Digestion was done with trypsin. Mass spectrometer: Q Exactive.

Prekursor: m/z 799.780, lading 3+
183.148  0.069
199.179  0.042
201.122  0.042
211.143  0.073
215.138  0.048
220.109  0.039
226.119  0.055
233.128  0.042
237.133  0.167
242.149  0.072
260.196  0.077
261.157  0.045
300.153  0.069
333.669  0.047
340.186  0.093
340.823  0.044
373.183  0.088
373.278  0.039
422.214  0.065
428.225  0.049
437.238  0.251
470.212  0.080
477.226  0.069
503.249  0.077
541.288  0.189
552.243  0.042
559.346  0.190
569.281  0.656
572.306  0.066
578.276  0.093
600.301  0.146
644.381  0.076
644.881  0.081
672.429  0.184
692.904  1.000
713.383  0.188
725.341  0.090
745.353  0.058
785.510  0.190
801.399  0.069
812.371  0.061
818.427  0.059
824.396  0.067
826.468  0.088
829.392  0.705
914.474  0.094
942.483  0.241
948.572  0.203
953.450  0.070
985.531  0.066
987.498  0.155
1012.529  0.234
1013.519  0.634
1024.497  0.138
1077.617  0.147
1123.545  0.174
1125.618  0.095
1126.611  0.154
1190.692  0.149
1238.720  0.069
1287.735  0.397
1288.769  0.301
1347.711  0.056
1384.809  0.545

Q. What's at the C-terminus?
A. Lysine (K)

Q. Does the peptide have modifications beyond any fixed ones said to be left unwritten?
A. Nope.

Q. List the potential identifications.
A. VHANFPYIAPPLEYILGELLK [99%]

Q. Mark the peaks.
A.
y12^2+	692.904
b7	829.392
b5	569.281
b9	1013.519
y12	1384.809
y11	1287.735
int. PPLE	437.238
b8	942.483
y8	948.572
y5	559.346
y7	785.510
a5	541.288
int. PPLEYI	713.383
y6	672.429
b2	237.133
y10	1190.692
y9	1077.617
int. PPLEY	600.301
int. PLE	340.186
y11^2+ iso1	644.881
int. HANF	470.212
y2	260.196
int. PLEY	503.249
y11^2+	644.381
int. PL	211.143
int. PL-28	183.148
int. LGE	300.153
a7	801.399
b4	422.214
b7-17	812.371
b6^2+	333.669
y3	373.278

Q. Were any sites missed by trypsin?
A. There are none.

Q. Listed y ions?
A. y2, y3, y5, y6, y7, y8, y9, y10, y11 and y12.

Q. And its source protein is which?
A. Protein-serine/threonine kinase (MEDL_63061, A0A8S3V0Z1), residues 254 to 274 (other genes whose proteins hold it: 1).